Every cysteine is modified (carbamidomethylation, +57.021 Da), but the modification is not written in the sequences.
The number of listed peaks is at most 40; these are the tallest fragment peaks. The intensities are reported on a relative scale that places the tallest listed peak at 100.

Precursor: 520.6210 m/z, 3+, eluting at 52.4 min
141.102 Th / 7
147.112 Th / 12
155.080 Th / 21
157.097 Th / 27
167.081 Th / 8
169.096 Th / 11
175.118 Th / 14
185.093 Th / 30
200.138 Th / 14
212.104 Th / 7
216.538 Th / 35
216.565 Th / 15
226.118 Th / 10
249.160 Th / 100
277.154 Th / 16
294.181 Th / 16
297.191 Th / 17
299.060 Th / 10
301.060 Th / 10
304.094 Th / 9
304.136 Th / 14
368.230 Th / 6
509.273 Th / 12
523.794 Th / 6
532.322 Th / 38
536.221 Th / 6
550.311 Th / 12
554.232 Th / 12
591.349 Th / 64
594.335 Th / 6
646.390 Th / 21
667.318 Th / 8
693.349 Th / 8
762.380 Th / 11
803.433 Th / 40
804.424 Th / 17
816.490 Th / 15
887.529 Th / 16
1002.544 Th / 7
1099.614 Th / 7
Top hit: YLPSPAKPDPSIFK - 0.99
Molecular formula: C75H114N16O20 | Calculated mass: 1558.8395 Da | Backbone bonds with an ion: 6 of 13 | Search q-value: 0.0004 | Precursor neutral mass: 1558.841 Da | Order not shown by the fragments: Y1-L2, P3-S4, P5-K7, P8-D9, P10-I12
What each peak is: 147.112 y1, 249.160 a2, 277.154 b2, 294.181 y2, 297.191 PAK internal, 509.273 PAKPD internal, 550.311 y10^2, 591.349 y5, 803.433 y7, 1099.614 y10

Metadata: The sample originates from Bos taurus. Experimental condition: material: anterior pituitary; time: 21 weeks of age. Protease: trypsin. Instrument = Q Exactive HF; fragmentation = HCD.